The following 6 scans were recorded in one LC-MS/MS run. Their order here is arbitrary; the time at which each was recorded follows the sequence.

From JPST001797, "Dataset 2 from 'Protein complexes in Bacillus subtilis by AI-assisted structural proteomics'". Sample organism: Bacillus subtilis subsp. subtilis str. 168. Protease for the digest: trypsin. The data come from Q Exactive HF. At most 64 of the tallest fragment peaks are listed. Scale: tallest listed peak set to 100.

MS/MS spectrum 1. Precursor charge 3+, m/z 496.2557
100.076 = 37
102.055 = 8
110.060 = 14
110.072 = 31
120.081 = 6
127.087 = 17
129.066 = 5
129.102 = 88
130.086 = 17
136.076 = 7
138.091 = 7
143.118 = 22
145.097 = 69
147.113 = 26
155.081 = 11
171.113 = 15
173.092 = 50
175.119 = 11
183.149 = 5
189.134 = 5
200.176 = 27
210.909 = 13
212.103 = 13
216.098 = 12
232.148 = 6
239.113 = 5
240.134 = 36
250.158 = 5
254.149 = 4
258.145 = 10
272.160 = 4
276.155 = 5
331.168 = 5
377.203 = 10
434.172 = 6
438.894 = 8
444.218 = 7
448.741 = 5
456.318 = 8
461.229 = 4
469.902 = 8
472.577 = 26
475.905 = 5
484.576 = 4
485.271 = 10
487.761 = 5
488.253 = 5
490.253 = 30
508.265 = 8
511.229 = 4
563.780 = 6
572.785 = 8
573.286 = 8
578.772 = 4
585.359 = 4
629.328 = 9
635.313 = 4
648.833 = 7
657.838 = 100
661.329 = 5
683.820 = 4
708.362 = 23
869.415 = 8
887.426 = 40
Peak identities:
147.113  y(1)
276.155  y(2)
377.203  y(3)
661.329  y(5)
331.168  y(5)^2+
887.426  y(7)
444.218  y(7)^2+
508.265  y(8)^2+
572.785  y(9)^2+
629.328  y(10)^2+
657.838  y(11)^2+
438.894  y(11)^3+
708.362  y(12)^2+
472.577  y(12)^3+
173.092  b(2)
129.102  y(1)-H2O
130.086  y(1)-NH3
258.145  y(2)-H2O
869.415  y(7)-H2O
563.780  y(9)-H2O^2+
648.833  y(11)-H2O^2+
155.081  b(2)-H2O
212.103  b(3)-H2O
145.097  a(2)
490.253  prec-H2O^3+
143.118  int(GL-CO)
171.113  int(GL)
239.113  int(HT)
254.149  int(TGL-H2O)
272.160  int(TGL)
511.229  int(PEFH)
102.055  E immonium
110.072  H immonium
120.081  F immonium
573.286  y(9)^2+ iso1
Peptide call: ATGLEKPEFHTEK
Conf.: 99%
Lower-ranked matches: none
Recorded at 20.1 min

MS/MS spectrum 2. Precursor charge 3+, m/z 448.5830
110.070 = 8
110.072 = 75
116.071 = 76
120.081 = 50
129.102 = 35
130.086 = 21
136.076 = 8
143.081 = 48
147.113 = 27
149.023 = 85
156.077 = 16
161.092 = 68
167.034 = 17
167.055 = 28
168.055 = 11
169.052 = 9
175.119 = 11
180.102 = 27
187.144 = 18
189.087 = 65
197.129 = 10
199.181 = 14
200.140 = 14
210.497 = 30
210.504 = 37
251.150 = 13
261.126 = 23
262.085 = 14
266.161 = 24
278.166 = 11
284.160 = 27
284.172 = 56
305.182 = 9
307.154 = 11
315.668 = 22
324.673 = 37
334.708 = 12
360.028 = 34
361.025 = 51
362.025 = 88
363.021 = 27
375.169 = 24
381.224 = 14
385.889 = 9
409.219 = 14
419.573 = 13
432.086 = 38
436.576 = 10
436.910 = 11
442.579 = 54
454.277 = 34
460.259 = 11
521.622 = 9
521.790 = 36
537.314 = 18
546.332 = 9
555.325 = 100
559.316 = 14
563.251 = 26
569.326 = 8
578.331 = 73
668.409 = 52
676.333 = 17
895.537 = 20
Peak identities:
147.113  y(1)
284.172  y(2)
454.277  y(4)
555.325  y(5)
278.166  y(5)^2+
668.409  y(6)
334.708  y(6)^2+
895.537  y(8)
521.790  y(9)^2+
578.331  y(10)^2+
385.889  y(10)^3+
419.573  y(11)^3+
189.087  b(2)
563.251  b(5)
676.333  b(6)
129.102  y(1)-H2O
130.086  y(1)-NH3
266.161  y(2)-H2O
537.314  y(5)-H2O
546.332  y(10)-CH4SO^2+
569.326  y(10)-H2O^2+
284.160  b(3)-H2O
161.092  a(2)
442.579  prec-H2O^3+
251.150  int(LH)
261.126  int(LM[Oxidation])
262.085  int(M[Oxidation]N)
375.169  int(LM[Oxidation]N)
409.219  int(TGLH)
110.072  H immonium
Peptide call: STLM[Oxidation]NILTGLHK
Conf.: 99%
Lower-ranked matches: none
Recorded at 52.7 min

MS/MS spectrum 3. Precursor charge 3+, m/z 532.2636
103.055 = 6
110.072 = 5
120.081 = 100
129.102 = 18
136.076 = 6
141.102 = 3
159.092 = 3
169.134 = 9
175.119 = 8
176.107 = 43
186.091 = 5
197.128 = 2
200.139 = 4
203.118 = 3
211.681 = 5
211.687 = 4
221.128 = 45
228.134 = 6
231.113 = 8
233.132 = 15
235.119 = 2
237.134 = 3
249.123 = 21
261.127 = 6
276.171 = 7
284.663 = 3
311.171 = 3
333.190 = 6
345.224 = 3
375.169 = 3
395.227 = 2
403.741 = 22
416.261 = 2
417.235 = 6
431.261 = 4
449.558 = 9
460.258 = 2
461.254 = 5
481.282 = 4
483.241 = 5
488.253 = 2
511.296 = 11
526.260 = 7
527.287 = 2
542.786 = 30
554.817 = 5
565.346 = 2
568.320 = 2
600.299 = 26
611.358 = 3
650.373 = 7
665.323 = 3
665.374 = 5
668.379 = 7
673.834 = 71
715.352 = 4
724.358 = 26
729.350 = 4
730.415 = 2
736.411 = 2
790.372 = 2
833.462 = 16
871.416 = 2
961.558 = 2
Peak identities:
175.119  y(1)
345.224  y(3)
416.261  y(4)
650.373  y(6)
403.741  y(7)^2+
461.254  y(8)^2+
542.786  y(9)^2+
600.299  y(10)^2+
673.834  y(11)^2+
449.558  y(11)^3+
724.358  y(12)^2+
483.241  y(12)^3+
249.123  b(2)
395.227  y(7)-NH3^2+
665.323  y(11)-NH3^2+
715.352  y(12)-H2O^2+
231.113  b(2)-H2O
221.128  a(2)
526.260  prec-H2O^3+
235.119  int(PH)
110.072  H immonium
120.081  F immonium
136.076  Y immonium
Peptide call: FTFDYDRPHAIGR
Conf.: 99%
Lower-ranked matches: none
Recorded at 38.8 min

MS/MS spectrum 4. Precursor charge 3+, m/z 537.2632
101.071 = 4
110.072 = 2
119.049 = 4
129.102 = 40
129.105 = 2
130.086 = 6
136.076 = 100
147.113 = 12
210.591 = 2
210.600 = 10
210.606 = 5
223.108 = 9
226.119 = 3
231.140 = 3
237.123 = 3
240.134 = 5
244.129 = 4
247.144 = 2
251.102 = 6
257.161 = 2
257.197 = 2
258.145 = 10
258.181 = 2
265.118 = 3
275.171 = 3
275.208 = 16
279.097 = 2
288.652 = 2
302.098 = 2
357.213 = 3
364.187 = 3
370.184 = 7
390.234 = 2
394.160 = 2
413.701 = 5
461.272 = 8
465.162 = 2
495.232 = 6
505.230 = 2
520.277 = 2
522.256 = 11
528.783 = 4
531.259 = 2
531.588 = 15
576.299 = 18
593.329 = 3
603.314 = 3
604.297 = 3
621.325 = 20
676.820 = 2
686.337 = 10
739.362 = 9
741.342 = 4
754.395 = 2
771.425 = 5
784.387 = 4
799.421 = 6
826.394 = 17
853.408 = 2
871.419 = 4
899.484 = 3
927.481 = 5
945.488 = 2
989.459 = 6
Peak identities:
147.113  y(1)
275.208  y(2)
390.234  y(3)
461.272  y(4)
231.140  y(4)^2+
576.299  y(5)
288.652  y(5)^2+
739.362  y(6)
370.184  y(6)^2+
826.394  y(7)
413.701  y(7)^2+
989.459  y(8)
495.232  y(8)^2+
676.820  y(11)^2+
741.342  y(12)^2+
258.145  b(2)
522.256  b(4)
621.325  b(5)
784.387  b(6)
871.419  b(7)
129.102  y(1)-H2O
130.086  y(1)-NH3
257.197  y(2)-H2O
258.181  y(2)-NH3
240.134  b(2)-H2O
505.230  b(4)-NH3
603.314  b(5)-H2O
604.297  b(5)-NH3
853.408  b(7)-H2O
593.329  a(5)
531.259  prec-H2O^3+
531.588  prec-NH3^3+
223.108  int(YS-CO)
237.123  int(TY-CO)
244.129  int(DK)
251.102  int(YS)
265.118  int(TY)
279.097  int(YD)
302.098  int(DAD)
364.187  int(TYV)
394.160  int(ETY)
465.162  int(YDAD)
136.076  Y immonium
Peptide call: KETYVYSYDADKK
Conf.: 99%
Lower-ranked matches: none
Recorded at 19.5 min

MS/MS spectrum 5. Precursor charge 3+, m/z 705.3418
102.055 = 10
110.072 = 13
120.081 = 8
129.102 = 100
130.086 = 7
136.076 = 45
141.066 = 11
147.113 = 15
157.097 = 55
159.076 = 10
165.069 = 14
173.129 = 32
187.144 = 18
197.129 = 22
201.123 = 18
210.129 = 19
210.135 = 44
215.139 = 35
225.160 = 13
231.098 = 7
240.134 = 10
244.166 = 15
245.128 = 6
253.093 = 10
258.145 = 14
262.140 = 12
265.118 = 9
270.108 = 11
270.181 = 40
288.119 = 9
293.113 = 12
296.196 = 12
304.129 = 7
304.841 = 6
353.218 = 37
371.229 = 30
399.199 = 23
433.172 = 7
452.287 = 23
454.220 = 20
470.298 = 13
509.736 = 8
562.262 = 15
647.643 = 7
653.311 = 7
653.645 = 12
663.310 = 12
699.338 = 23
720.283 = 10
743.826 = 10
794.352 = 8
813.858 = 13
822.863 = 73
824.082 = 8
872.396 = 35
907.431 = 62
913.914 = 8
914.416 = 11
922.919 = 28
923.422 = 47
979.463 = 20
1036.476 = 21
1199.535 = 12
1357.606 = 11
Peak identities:
147.113  y(1)
262.140  y(2)
399.199  y(3)
562.262  y(4)
663.310  y(5)
907.431  y(7)
454.220  y(7)^2+
1036.476  y(8)
1199.535  y(9)
1357.606  y(11)
743.826  y(12)^2+
794.352  y(13)^2+
822.863  y(14)^2+
872.396  y(15)^2+
922.919  y(16)^2+
979.463  y(17)^2+
653.311  y(17)^3+
157.097  b(2)
270.181  b(3)
371.229  b(4)
470.298  b(5)
130.086  y(1)-NH3
509.736  y(8)-H2O^2+
813.858  y(14)-H2O^2+
913.914  y(16)-H2O^2+
914.416  y(16)-NH3^2+
353.218  b(4)-H2O
452.287  b(5)-H2O
129.102  a(2)
699.338  prec-H2O^3+
141.066  int(GT-H2O)
159.076  int(GT)
173.129  int(TV-CO)
187.144  int(LT-CO)
197.129  int(LT-H2O)
201.123  int(TV)
215.139  int(LT)
231.098  int(TE)
240.134  int(TVG-H2O)
245.128  int(PF)
253.093  int(HD)
258.145  int(TVG)
265.118  int(TY)
270.108  int(GTE-H2O)
288.119  int(GTE)
293.113  int(YE)
102.055  E immonium
110.072  H immonium
120.081  F immonium
136.076  Y immonium
653.645  y(17)^3+ iso1
923.422  y(16)^2+ iso1
Peptide call: GVLTVGTEGTYEPFTYHDK
Conf.: 99%
Lower-ranked matches: none
Recorded at 57.2 min

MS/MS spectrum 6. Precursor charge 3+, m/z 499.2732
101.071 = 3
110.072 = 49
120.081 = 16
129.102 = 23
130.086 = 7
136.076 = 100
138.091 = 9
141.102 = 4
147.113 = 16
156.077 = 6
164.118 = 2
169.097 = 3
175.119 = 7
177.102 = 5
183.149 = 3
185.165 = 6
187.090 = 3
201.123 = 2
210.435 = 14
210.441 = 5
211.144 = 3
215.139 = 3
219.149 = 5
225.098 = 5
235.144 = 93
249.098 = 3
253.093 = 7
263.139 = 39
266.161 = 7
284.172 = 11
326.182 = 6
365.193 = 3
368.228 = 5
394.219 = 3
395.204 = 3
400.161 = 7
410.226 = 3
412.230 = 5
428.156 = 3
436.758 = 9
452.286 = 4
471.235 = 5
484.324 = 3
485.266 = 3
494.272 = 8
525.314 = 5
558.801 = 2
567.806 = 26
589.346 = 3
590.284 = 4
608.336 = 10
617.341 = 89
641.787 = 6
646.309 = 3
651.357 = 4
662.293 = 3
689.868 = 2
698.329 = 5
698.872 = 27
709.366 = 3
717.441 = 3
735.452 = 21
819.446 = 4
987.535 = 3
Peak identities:
147.113  y(1)
284.172  y(2)
412.230  y(3)
525.314  y(4)
735.452  y(6)
368.228  y(6)^2+
436.758  y(7)^2+
987.535  y(8)
494.272  y(8)^2+
567.806  y(9)^2+
617.341  y(10)^2+
698.872  y(11)^2+
263.139  b(2)
129.102  y(1)-H2O
130.086  y(1)-NH3
266.161  y(2)-H2O
394.219  y(3)-H2O
395.204  y(3)-NH3
485.266  y(8)-H2O^2+
558.801  y(9)-H2O^2+
608.336  y(10)-H2O^2+
689.868  y(11)-H2O^2+
235.144  a(2)
183.149  int(PL-CO)
211.144  int(PL)
225.098  int(DH-CO)
253.093  int(DH)
400.161  int(FDH)
452.286  int(PLIQ)
589.346  int(PLIQH)
101.071  Q immonium
110.072  H immonium
120.081  F immonium
136.076  Y immonium
Peptide call: VYVFDHPLIQHK
Conf.: 99%
Lower-ranked matches: none
Recorded at 37.0 min